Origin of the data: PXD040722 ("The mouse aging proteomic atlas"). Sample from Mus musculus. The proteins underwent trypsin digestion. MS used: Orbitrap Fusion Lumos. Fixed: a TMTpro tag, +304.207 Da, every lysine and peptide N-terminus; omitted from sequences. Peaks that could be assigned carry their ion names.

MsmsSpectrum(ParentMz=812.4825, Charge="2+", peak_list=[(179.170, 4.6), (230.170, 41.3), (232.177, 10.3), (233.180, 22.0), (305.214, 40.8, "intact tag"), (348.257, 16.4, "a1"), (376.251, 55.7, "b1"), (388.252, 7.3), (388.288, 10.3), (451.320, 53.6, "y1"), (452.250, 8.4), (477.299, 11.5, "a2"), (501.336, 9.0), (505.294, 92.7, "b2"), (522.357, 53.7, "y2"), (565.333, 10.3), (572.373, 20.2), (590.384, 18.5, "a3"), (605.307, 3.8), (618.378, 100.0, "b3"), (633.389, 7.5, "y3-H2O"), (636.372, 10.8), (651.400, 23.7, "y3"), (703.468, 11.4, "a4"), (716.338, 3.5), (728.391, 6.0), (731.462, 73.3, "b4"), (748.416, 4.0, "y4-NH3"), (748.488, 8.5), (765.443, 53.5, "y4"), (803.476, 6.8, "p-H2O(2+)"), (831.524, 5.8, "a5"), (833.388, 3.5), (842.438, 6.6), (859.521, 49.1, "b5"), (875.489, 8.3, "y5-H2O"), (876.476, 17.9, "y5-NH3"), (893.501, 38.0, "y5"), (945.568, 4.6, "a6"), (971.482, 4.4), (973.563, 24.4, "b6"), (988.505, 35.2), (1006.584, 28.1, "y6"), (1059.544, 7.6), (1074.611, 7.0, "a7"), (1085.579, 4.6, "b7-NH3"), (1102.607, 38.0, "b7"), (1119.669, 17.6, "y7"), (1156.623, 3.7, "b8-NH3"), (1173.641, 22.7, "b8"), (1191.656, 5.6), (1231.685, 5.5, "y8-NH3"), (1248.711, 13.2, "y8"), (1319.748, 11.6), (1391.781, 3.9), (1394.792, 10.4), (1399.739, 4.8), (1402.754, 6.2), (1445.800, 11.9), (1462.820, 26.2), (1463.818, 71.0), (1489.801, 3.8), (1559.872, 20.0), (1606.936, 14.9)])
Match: AELLQNEAK [0.99]
Modified residues: only the fixed ones
Chemical formula: C59[13C]14H124N14[15N]4O22
Theoretical neutral mass: 1622.9489 Da
Intensity explained: 68%
From protein: Laminin subunit beta-1 (Lamb1, P02469)
Position in protein: 1719-1727
Protein's organism: Mus musculus